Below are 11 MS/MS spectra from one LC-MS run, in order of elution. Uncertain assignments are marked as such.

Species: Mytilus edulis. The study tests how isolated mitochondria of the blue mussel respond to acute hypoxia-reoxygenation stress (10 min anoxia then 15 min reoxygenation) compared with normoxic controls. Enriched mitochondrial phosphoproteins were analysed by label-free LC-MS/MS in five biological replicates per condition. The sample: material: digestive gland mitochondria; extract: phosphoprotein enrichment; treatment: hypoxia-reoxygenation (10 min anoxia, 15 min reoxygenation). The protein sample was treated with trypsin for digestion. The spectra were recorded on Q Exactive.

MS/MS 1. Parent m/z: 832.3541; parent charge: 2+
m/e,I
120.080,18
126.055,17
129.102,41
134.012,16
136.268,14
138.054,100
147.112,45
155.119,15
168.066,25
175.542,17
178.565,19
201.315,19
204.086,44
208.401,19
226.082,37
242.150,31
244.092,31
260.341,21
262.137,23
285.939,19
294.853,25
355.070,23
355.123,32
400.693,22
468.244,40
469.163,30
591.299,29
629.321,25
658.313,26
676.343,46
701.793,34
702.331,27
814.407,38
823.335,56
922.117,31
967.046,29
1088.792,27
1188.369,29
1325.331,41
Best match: QDQDQNEEHASSFK with an M+1 precursor, probability 90%
Organism: Mytilus edulis; Order not fixed by the main ion series: Q1-D2, Q3-E8, H9-A10, S11-F13
Peak assignments:
- y1, 147.112
- y4, 468.244
- y6, 676.343
- b2, 244.092
- y1-H2O, 129.102
- y12-NH3++, 701.793
- b2-H2O, 226.082
- b3-NH3, 355.123
- b4-H2O, 469.163
- p-NH3++, 823.335
- immonium F, 120.080

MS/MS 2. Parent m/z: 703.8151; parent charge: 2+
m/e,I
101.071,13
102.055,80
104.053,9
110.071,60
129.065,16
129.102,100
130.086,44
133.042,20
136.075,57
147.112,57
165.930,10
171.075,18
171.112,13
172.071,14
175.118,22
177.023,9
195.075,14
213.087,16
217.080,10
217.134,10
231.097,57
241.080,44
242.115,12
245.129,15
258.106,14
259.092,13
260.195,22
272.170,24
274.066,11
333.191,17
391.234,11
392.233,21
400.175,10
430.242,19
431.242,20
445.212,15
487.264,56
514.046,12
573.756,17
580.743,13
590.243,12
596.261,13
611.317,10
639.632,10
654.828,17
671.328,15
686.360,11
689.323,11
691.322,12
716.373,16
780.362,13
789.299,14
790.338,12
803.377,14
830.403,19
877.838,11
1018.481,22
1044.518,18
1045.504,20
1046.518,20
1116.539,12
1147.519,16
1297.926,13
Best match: EEESTNTQGPWK with an M+1 precursor, probability 99%
Organism: Mytilus edulis; Order not fixed by the main ion series: S4-T5, T7-Q8
Peak assignments:
- y1, 147.112
- y2, 333.191
- y3, 430.242
- y4, 487.264
- y6, 716.373
- y7, 830.403
- y9, 1018.481
- y10, 1147.519
- b2, 259.092
- y1-H2O, 129.102
- y1-NH3, 130.086
- b2-H2O, 241.080
- a1, 102.055
- a2, 231.097
- immonium Q, 101.071

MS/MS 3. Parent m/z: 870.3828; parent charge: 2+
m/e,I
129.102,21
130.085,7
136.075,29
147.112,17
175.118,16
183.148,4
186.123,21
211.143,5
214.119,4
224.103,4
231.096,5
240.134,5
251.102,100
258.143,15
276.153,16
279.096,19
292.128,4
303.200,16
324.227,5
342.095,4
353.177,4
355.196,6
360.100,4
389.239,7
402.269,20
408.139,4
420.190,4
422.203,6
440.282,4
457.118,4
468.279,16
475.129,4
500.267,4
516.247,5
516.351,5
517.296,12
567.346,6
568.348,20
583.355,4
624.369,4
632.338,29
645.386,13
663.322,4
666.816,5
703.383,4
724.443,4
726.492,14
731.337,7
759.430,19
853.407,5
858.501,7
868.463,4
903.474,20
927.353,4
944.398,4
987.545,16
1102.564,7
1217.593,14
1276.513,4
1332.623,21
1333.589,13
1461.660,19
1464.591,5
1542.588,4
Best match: NVDGEEYDNAPLM(ox)QK with an M+1 precursor, probability 75%
Peak assignments:
- y1, 147.112
- y3, 422.203
- y5, 632.338
- y6, 703.383
- b2, 214.119
- b13, 1464.591
- y1-H2O, 129.102
- y1-NH3, 130.085
- y2-NH3, 258.143
- a2, 186.123
- immonium Y, 136.075

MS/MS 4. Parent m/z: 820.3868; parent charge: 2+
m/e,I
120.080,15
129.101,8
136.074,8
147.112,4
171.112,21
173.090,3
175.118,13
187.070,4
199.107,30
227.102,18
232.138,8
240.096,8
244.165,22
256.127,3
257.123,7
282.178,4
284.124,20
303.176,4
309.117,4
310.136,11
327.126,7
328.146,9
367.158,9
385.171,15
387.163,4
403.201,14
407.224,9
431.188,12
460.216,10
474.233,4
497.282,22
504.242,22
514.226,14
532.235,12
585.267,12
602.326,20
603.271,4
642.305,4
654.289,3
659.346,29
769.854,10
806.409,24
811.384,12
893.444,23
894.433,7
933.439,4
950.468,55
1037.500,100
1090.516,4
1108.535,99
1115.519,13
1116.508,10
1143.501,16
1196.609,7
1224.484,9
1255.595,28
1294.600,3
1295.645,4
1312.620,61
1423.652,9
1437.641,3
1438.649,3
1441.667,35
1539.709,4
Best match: TPEGFASGSFGPTTAGR, probability 75%
Peak assignments:
- y1, 175.118
- y2, 232.138
- y3, 303.176
- y6, 602.326
- y7, 659.346
- y8, 806.409
- y9, 893.444
- y10, 950.468
- y11, 1037.500
- y12, 1108.535
- y13, 1255.595
- y14, 1312.620
- y15, 1441.667
- y16++, 769.854
- b2, 199.107
- b3, 328.146
- b4, 385.171
- b5, 532.235
- b6, 603.271
- y10-NH3, 933.439
- y12-H2O, 1090.516
- y14-H2O, 1294.600
- y15-H2O, 1423.652
- b3-H2O, 310.136
- b4-H2O, 367.158
- b5-H2O, 514.226
- b6-H2O, 585.267
- a2, 171.112
- a5, 504.242
- p-H2O++, 811.384
- internal-TA, 173.090
- internal-EG, 187.070
- internal-PE, 227.102
- internal-GPT, 256.127
- internal-PEG, 284.124
- internal-PEGF, 431.188
- immonium F, 120.080

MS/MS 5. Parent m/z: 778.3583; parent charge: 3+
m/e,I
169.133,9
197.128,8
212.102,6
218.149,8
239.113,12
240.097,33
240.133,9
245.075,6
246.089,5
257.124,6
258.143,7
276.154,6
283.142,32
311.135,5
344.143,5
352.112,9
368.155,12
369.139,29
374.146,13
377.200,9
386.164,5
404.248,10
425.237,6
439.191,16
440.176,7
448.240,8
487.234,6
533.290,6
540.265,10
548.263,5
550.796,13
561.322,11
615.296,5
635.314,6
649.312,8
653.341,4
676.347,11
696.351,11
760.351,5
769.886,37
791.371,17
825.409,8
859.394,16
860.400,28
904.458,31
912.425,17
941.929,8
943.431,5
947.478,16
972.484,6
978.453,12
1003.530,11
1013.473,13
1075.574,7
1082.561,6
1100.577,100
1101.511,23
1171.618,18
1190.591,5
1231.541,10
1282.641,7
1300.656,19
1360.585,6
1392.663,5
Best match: MNQIKDEIEMSTSEYEKEK with an M+1 precursor, probability 99%
Organism: Mytilus edulis; Order not fixed by the main ion series: M1-N2, K5-E7, M10-S11, S13-E14, E18-K19
Peak assignments:
- y2, 276.154
- y3, 404.248
- y4, 533.290
- y5, 696.351
- y7, 912.425
- y8, 1013.473
- y10, 1231.541
- y11, 1360.585
- b2, 246.089
- b3, 374.146
- b4, 487.234
- b7, 859.394
- b8, 972.484
- b9, 1101.511
- y2-H2O, 258.143
- b7 isotope, 860.400

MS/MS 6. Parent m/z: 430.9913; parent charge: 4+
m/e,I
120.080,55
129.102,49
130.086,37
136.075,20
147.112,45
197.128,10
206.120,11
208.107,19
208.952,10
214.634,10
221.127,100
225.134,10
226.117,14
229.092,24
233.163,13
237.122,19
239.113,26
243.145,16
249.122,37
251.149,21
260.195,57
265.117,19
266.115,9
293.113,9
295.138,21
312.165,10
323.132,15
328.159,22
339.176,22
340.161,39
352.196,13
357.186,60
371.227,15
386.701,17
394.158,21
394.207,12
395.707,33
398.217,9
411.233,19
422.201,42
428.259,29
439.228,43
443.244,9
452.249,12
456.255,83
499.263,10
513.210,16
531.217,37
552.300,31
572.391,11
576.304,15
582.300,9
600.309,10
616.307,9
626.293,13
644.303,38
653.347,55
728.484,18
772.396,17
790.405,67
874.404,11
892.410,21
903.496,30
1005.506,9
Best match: KNNVLTFIHTYEIK with an M+1 precursor, probability 99%
Organism: Mytilus edulis; Order not fixed by the main ion series: K1-N2, T6-F7, Y11-E12
Peak assignments:
- y1, 147.112
- y2, 260.195
- y4, 552.300
- y5, 653.347
- y6, 790.405
- y6++, 395.707
- y7, 903.496
- y7++, 452.249
- y9++, 576.304
- b2, 243.145
- b3, 357.186
- b4, 456.255
- y1-H2O, 129.102
- y1-NH3, 130.086
- y3-H2O, 371.227
- y6-H2O, 772.396
- y6-H2O++, 386.701
- y7-H2O++, 443.244
- b2-H2O, 225.134
- b2-NH3, 226.117
- b3-H2O, 339.176
- b3-NH3, 340.161
- b4-NH3, 439.228
- a4, 428.259
- internal-TF-CO, 221.127
- internal-NN, 229.092
- internal-TY-CO, 237.122
- internal-HT, 239.113
- internal-TF, 249.122
- internal-IH, 251.149
- internal-TY, 265.117
- internal-YE, 293.113
- internal-NNV, 328.159
- internal-IHT, 352.196
- internal-TYE, 394.158
- internal-FIH, 398.217
- internal-TFIH, 499.263
- internal-HTYE, 531.217
- immonium F, 120.080
- immonium Y, 136.075

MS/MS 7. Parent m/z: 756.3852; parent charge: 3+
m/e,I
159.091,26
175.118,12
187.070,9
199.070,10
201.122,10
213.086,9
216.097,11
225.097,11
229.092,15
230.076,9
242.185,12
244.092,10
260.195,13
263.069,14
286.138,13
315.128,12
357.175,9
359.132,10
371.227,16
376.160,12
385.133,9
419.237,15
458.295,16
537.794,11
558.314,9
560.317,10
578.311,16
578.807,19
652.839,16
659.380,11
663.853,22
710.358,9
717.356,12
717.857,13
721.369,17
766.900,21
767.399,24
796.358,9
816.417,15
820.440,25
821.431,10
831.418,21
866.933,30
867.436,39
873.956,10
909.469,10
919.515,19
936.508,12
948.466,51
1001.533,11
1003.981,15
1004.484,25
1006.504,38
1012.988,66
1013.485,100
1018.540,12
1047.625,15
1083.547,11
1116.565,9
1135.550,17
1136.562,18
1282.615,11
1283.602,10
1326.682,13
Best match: LKEYAEVETEAEWIRPFR with an M+1 precursor, probability 99%
Order not fixed by the main ion series: L1-K2, T9-E10, A11-R15, P16-F17
Peak assignments:
- y1, 175.118
- y3, 419.237
- y8++, 537.794
- y10++, 652.839
- y11++, 717.356
- y12++, 766.900
- y13++, 831.418
- y14++, 866.933
- y15++, 948.466
- y16++, 1012.988
- b2, 242.185
- b3, 371.227
- y4-NH3, 558.314
- y16-H2O++, 1003.981
- b7-NH3, 816.417
- immonium W, 159.091
- y11++ isotope, 717.857
- y12++ isotope, 767.399
- y14++ isotope, 867.436
- y16-H2O++ isotope, 1004.484
- y16++ isotope, 1013.485

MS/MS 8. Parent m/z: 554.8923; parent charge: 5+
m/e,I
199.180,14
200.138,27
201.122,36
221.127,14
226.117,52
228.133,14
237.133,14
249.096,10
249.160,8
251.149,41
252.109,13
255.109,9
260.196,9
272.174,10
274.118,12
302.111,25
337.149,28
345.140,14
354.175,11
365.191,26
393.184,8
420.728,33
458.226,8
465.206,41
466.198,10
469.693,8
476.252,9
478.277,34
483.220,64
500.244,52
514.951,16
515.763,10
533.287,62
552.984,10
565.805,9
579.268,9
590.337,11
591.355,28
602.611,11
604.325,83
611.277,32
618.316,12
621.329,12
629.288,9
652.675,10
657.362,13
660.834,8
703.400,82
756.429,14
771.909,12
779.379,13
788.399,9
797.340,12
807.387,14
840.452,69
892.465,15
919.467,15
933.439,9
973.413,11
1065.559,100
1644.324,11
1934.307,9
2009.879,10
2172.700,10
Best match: ENKEQADWLLHNIIPQHVSEQLK with an M+1 precursor, probability 90%
Organism: Mytilus edulis; Order not fixed by the main ion series: E1-Q5, A6-W8, H11-I14, P15-Q16, S19-Q21, L22-K23
Peak assignments:
- y2, 260.196
- y5, 604.325
- y6, 703.400
- y7, 840.452
- y7++, 420.728
- y9, 1065.559
- y9++, 533.287
- y13++, 771.909
- y13+++, 514.951
- y15+++, 590.337
- b5, 629.288
- y8-NH3++, 476.252
- b3-H2O, 354.175
- b4-H2O, 483.220
- b5-H2O, 611.277
- b7-H2O, 797.340
- b15-H2O++, 892.465
- internal-NI-CO, 200.138
- internal-PQ, 226.117
- internal-NI, 228.133
- internal-HV, 237.133
- internal-LH, 251.149
- internal-HN, 252.109
- internal-DW-CO, 274.118
- internal-DW, 302.111
- internal-SEQ, 345.140
- internal-LHN, 365.191
- internal-LLHN, 478.277
- internal-NKEQ, 500.244

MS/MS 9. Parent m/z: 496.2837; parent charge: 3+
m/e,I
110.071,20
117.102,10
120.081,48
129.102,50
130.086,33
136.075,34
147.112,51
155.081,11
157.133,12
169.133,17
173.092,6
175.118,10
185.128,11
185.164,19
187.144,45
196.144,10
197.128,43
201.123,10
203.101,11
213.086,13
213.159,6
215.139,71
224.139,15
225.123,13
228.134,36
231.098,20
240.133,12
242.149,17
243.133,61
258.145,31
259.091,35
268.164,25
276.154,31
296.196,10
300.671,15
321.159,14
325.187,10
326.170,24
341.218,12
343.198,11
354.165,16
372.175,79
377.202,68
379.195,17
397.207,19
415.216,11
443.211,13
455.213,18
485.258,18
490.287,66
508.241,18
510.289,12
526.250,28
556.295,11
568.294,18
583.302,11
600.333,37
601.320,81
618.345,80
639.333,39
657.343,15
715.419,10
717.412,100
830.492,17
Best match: IEELATLVQLTEK, probability 99%
Organism: Mytilus edulis; Order not fixed by the main ion series: I1-E2
Peak assignments:
- y1, 147.112
- y2, 276.154
- y3, 377.202
- y4, 490.287
- y5, 618.345
- y6, 717.412
- y7, 830.492
- b2, 243.133
- b3, 372.175
- b4, 485.258
- b5, 556.295
- b6, 657.343
- y1-H2O, 129.102
- y1-NH3, 130.086
- y2-H2O, 258.145
- y5-H2O, 600.333
- y5-NH3, 601.320
- y5-H2O++, 300.671
- b2-H2O, 225.123
- b3-H2O, 354.165
- b6-H2O, 639.333
- a2, 215.139
- internal-AT-H2O, 155.081
- internal-LA-CO, 157.133
- internal-AT, 173.092
- internal-LA, 185.128
- internal-LV-CO, 185.164
- internal-TE-CO, 203.101
- internal-TE-H2O, 213.086
- internal-LV, 213.159
- internal-VQ, 228.134
- internal-TE, 231.098
- internal-QL, 242.149
- internal-EE, 259.091
- internal-QLT-H2O, 325.187
- internal-LVQ, 341.218
- internal-QLT, 343.198
- internal-ELAT, 415.216
- internal-EELA, 443.211

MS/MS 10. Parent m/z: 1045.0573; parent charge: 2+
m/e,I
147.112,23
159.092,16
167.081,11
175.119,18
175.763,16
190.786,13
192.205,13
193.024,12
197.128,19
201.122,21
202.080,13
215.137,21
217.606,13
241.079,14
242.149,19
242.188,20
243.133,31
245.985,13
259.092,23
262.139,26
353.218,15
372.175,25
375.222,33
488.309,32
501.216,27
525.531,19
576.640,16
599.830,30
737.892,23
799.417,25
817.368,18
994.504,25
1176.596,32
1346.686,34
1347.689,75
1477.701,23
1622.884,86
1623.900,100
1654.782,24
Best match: IEEELKGIC(cam)NSVLDILDK with an M+1 precursor, probability 99%
Organism: Mytilus edulis; Order not fixed by the main ion series: I1-E2, C9-D14
Peak assignments:
- y1, 147.112
- y2, 262.139
- y3, 375.222
- y4, 488.309
- y10, 1176.596
- y12, 1346.686
- y13++, 737.892
- b2, 243.133
- b3, 372.175
- b4, 501.216
- b7, 799.417
- a2, 215.137
- y12 isotope, 1347.689

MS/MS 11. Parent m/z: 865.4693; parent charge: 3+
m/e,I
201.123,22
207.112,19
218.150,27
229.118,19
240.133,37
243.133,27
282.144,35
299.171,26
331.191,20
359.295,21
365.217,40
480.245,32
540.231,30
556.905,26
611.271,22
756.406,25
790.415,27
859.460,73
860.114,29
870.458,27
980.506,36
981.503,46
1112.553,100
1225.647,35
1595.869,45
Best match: QGLEEAEKILEKIDQLYLDFAK with an M+1 precursor, probability 90%
Organism: Mytilus edulis; Order not fixed by the main ion series: Q1-L3, E4-I9, L10-K12, D14-L18, A21-K22
Peak assignments:
- y2, 218.150
- y3, 365.217
- y4, 480.245
- y9, 1112.553
- y10, 1225.647
- y13, 1595.869
- b3, 299.171
- y2-NH3, 201.123
- b3-NH3, 282.144
- b5-NH3, 540.231
- b6-NH3, 611.271
- b9-H2O, 980.506
- b14-NH3++, 790.415
- p-NH3+++, 859.460
- internal-ID, 229.118
- internal-LE, 243.133
- b9-H2O isotope, 981.503